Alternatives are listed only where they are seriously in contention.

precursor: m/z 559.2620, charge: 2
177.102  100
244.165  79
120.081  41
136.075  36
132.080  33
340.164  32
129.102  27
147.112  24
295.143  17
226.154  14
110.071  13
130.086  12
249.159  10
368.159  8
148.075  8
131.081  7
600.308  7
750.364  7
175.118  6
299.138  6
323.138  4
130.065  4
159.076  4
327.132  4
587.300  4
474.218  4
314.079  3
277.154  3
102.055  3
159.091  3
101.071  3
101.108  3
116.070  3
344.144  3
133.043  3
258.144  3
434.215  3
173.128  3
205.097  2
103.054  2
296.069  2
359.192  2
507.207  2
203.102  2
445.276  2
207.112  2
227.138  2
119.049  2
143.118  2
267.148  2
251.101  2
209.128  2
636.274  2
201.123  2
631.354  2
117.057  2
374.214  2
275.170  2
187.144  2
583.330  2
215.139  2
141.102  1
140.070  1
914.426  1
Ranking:
  [+57.0215]-FYYIDDPK | 0.90
PTMs: carbamidomethylation on the N-terminus; Chemical formula: C54H72N10O16; Theoretical neutral mass: 1116.5128 Da; Intensity explained: 71%; Species: Rattus norvegicus; Stretches of unproven order: none
Ions assigned: 101.108: immonium K, 120.081: immonium F, 129.102: y1-H2O, 130.086: y1-NH3, 136.075: immonium Y, 147.112: y1, 177.102: a1, 205.097: b1, 226.154: y2-H2O, 227.138: y2-NH3, 244.165: y2, 249.159: int. YI-CO, 277.154: int. YI, 299.138: int. YY-CO, 327.132: int. YY, 340.164: a2, 344.144: int. IDD, 359.192: y3, 368.159: b2, 474.218: y4, 507.207: int. YIDD, 587.300: y5, 750.364: y6

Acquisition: The sample is from Rattus norvegicus. Sample conditions: method: nanoLC-MS/MS, data-dependent acquisition, label-free. Protease used: trypsin.